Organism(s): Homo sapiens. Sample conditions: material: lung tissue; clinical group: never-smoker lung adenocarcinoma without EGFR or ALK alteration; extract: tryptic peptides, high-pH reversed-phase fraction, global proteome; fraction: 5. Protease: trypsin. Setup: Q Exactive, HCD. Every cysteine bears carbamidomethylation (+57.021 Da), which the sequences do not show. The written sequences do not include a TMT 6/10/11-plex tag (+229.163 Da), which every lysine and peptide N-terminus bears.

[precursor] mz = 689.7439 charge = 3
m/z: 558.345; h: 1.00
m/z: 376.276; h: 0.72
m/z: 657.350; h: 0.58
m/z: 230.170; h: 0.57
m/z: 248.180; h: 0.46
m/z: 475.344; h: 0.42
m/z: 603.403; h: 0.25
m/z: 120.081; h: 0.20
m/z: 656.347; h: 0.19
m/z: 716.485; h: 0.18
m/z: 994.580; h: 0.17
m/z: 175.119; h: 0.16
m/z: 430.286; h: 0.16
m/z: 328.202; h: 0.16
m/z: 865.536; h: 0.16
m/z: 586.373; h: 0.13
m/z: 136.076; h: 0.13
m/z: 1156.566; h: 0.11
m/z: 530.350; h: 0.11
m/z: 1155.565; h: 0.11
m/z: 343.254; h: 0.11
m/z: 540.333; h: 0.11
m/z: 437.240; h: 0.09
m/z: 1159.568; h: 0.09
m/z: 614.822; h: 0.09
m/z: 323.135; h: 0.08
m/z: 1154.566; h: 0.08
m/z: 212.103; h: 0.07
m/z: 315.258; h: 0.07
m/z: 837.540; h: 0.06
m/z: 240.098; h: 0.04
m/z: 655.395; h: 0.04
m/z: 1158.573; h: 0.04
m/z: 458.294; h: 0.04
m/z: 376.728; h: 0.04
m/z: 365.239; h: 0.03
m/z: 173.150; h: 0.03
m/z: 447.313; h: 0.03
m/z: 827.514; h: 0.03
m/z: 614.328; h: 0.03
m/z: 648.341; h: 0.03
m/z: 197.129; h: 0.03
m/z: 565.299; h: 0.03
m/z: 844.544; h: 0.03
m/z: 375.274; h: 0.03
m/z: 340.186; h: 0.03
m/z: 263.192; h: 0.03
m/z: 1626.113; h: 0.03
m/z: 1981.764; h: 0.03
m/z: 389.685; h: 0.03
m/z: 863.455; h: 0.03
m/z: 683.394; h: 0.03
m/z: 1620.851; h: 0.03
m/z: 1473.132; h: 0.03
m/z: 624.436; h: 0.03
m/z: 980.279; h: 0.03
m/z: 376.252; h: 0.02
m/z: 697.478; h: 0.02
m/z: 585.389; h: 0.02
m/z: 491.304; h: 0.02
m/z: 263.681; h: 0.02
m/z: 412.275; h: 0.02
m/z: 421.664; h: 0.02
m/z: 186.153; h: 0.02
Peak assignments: {"230.170": "cleaved tag", "315.258": "a1", "340.186": "PLE internal", "343.254": "b1", "376.276": "y1", "412.275": "b2-H2O", "430.286": "b2", "437.240": "PPLE internal", "475.344": "y2", "530.350": "a3", "540.333": "b3-H2O", "558.345": "b3", "565.299": "PPLEQ internal", "585.389": "y3-H2O", "586.373": "y3-NH3", "603.403": "y3", "655.395": "b4", "716.485": "y4", "827.514": "y5-NH3", "837.540": "a6", "844.544": "y5", "865.536": "b6", "994.580": "b7"}
Possible identities:
  LSQPPLEQTQLQVK (confidence 0.99)
Chemical formula: C87[13C]8H161N21[15N]2O27
Calculated monoisotopic mass: 2066.2141 Da
Mass error: -2.1 ppm
Bonds covered: 11 of 13
From protein: BRCA2-interacting transcriptional repressor EMSY (EMSY, Q7Z589)
Species: Homo sapiens
Precursor neutral mass: 2066.210 Da